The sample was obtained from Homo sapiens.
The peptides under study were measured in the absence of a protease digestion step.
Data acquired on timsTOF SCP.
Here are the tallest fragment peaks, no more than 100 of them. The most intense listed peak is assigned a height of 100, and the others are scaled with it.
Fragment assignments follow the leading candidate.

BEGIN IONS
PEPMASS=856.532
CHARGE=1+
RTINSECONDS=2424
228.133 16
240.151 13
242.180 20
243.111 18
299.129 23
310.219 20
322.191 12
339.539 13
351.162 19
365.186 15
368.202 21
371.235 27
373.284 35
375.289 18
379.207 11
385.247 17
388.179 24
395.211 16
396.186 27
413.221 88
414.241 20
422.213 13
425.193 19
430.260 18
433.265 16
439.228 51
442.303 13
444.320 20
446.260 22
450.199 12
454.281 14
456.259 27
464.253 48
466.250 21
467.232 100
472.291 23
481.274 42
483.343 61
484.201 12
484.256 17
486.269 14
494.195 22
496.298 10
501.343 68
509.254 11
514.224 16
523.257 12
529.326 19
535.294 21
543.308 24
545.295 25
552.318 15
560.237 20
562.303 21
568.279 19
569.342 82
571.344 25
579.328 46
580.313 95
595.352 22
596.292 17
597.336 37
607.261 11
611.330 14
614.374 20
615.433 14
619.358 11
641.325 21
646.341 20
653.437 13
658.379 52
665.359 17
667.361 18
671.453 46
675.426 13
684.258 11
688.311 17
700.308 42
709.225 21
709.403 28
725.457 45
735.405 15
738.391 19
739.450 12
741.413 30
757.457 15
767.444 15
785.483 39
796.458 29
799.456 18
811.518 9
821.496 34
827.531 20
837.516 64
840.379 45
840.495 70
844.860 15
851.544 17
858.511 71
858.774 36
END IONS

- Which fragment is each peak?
  * 228.133 = internal GIG
* 243.111 = b3
* 373.284 = y3
* 395.211 = b5-18
* 396.186 = b5-17
* 413.221 = b5
* 444.320 = y4
* 456.259 = a6
* 466.250 = b6-18
* 467.232 = b6-17
* 484.256 = b6
* 501.343 = y5
* 569.342 = a7
* 579.328 = b7-18
* 580.313 = b7-17
* 597.336 = b7
* 671.453 = y7
* 785.483 = y8

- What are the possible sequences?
  ANGIGALKL
How sure: fairly confident

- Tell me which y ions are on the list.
  y3, y4, y5, y7 and y8.

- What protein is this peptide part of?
  Phosphoacetylglucosamine mutase (PGM3, O95394), residues 213 to 221.

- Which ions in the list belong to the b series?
  b3, b5, b6 and b7.

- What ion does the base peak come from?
  The peak at m/z 467.232 is the ion b6-17, which here means the first 6 residues (ANGIGA), charge 1+ after loss of ammonia.